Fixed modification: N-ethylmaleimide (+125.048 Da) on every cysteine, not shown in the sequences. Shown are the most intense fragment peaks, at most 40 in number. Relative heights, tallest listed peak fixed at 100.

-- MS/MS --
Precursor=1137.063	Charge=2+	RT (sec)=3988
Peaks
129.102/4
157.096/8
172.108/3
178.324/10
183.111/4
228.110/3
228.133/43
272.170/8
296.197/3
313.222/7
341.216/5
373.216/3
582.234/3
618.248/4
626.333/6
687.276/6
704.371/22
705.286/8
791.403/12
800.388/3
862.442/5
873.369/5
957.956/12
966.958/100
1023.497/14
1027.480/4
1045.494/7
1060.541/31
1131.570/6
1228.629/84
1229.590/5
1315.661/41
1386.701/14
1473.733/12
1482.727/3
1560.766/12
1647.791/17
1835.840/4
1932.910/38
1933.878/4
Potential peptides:
1. GVALPGMSSSASPAPTASPSFTPR	confident
Modified residues: none
Molecular formula: C98H157N27O33S
Monoisotopic mass: 2272.1158 Da
Cleavages seen: 17 of 23
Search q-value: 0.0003
Precursor neutral mass: 2272.111 Da
Ions assigned: 129.102 a2, 157.096 b2, 228.133 b3, 272.170 y2, 313.222 a4, 341.216 b4, 373.216 y3, 626.333 b7, 704.371 y6, 791.403 y7, 800.388 b9, 862.442 y8, 957.956 y20-H2O++, 966.958 y20++, 1023.497 y21++, 1027.480 b12-H2O, 1045.494 b12, 1060.541 y10, 1131.570 y11, 1228.629 y12, 1315.661 y13, 1386.701 y14, 1473.733 y15, 1482.727 b17, 1560.766 y16, 1647.791 y17, 1835.840 y19, 1932.910 y20

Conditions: Organisms in this study: Yarrowia lipolytica and Rhodotorula toruloides. The sample: strain: IFO0880; material: cells; method: label-free data-dependent acquisition, Orbitrap Fusion Lumos. Digestion protease: trypsin. Acquired with HCD fragmentation.